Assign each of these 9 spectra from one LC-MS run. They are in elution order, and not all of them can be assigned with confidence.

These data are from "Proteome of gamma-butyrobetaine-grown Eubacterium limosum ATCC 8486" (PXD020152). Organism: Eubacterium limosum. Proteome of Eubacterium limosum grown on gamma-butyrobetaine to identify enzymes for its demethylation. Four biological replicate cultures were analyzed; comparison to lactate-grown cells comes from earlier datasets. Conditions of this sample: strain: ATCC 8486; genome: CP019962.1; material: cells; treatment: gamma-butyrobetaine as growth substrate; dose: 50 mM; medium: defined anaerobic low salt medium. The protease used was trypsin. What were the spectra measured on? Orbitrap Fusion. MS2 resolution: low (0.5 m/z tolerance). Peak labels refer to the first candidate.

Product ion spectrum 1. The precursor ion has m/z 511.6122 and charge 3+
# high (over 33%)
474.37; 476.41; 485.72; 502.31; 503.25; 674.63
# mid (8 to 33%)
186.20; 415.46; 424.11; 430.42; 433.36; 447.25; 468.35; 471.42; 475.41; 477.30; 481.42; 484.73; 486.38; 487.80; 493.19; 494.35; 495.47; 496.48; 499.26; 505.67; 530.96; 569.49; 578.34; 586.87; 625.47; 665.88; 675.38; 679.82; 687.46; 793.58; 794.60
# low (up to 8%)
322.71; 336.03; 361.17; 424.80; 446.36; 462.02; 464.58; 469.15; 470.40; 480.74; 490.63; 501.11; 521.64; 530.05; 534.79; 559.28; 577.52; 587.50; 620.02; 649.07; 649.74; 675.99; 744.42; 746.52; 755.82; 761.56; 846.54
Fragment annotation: nothing assigned
Best hit: no reliable match

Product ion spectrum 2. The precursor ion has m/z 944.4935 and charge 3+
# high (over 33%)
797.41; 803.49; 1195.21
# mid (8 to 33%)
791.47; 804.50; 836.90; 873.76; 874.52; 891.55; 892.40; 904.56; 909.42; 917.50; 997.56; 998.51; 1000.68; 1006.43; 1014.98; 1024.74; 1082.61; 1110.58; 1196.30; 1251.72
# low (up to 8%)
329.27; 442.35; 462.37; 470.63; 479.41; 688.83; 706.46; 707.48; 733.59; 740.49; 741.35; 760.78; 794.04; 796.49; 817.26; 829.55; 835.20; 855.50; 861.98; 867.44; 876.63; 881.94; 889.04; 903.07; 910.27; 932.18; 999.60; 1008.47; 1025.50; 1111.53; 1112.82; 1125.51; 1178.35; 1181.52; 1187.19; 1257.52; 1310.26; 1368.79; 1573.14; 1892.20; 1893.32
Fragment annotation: nothing assigned
Best hit: unknown

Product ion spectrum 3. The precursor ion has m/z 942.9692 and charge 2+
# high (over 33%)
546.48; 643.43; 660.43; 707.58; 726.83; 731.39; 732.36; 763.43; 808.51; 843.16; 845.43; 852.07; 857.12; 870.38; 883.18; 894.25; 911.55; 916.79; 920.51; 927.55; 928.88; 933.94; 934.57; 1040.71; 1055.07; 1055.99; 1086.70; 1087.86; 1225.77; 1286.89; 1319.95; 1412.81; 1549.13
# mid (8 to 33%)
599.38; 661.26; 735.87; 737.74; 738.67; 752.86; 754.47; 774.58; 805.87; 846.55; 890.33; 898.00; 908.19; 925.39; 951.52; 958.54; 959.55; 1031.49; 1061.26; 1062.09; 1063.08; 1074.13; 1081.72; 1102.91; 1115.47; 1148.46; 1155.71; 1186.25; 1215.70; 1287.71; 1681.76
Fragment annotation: nothing assigned
Best hit: no confident match

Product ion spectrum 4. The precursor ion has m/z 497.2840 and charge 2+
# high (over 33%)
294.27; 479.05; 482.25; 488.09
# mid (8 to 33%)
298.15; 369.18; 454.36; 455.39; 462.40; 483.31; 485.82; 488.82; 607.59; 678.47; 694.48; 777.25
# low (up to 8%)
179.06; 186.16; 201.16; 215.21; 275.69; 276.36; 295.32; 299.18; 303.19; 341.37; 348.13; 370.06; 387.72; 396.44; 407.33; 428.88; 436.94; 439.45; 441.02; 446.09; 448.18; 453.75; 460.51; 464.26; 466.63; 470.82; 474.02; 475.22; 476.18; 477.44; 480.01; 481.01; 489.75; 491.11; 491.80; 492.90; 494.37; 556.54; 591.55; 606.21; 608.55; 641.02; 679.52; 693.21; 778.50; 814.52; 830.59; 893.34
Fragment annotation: 294.27: y2 +FK | 407.33: y3 +I | 494.37: y4 +S | 607.59: y5 +I | 678.47: y6 +A | 298.15: b3-H2O | 369.18: b4-H2O | 482.25: b5-H2O | 488.09: prec-H2O++ | 370.06: b4-H2O M+1 | 483.31: b5-H2O M+1 | 608.55: y5 M+1 | 679.52: y6 M+1
Best hit: ESVAISIFK (0.95)
Chemical formula: C46H76N10O14
Mass error: -0.8 ppm

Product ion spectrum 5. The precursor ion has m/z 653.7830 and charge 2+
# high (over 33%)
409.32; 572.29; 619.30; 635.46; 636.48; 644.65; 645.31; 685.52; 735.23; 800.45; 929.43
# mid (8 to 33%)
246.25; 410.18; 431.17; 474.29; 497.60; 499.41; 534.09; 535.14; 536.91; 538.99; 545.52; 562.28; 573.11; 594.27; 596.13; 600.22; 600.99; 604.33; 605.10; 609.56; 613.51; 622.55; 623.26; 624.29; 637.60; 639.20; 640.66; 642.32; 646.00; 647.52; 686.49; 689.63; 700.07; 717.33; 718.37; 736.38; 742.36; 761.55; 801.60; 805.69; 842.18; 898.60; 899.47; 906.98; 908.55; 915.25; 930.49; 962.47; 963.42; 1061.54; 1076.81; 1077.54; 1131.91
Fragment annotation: nothing assigned
Best hit: unknown

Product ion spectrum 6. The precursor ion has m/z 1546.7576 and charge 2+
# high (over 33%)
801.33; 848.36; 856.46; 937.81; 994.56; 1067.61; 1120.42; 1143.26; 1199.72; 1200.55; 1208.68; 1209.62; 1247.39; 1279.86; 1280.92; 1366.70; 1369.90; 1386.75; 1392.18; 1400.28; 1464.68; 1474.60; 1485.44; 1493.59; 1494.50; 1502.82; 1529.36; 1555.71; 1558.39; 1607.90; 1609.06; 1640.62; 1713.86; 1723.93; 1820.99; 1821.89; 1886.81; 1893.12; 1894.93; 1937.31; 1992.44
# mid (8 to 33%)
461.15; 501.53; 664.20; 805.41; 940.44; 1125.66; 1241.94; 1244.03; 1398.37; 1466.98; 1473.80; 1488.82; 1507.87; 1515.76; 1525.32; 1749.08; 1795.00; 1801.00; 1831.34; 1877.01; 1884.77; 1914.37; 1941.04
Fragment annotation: nothing assigned
Best hit: unidentified

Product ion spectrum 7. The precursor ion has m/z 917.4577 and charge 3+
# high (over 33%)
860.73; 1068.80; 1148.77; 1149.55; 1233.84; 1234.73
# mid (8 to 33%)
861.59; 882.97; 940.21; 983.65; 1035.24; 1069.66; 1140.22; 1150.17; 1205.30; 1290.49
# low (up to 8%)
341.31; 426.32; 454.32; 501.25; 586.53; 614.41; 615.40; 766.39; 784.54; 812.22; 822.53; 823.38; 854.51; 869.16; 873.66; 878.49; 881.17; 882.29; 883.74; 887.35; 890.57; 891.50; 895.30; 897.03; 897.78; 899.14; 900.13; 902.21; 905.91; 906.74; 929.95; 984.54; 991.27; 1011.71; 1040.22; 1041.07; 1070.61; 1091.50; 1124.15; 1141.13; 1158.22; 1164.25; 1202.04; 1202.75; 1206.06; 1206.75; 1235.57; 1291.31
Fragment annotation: nothing assigned
Best hit: no peptide assigned

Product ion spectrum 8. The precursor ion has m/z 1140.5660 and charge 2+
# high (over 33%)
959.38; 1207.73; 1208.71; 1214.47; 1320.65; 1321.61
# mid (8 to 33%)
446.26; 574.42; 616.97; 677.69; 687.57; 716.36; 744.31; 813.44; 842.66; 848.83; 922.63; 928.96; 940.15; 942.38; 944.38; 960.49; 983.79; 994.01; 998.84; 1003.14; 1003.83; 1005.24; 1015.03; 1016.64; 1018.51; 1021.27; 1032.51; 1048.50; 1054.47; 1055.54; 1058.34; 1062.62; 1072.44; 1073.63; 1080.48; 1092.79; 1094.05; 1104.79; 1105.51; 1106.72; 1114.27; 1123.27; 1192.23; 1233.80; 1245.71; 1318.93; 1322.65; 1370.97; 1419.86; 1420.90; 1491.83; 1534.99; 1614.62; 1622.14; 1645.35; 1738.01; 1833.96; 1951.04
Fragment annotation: nothing assigned
Best hit: no confident match

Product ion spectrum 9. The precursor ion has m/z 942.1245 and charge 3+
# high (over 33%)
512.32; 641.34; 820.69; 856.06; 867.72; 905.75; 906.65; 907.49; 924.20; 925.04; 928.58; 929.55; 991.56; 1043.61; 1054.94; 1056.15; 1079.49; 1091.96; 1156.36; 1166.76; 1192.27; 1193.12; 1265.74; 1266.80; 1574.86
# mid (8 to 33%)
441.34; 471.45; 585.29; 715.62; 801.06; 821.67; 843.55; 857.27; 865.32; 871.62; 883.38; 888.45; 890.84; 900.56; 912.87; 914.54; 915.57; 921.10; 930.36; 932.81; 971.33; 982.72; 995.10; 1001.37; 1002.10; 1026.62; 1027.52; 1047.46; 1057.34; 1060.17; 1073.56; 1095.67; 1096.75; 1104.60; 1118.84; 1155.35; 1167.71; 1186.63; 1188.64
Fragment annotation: nothing assigned
Best hit: no peptide assigned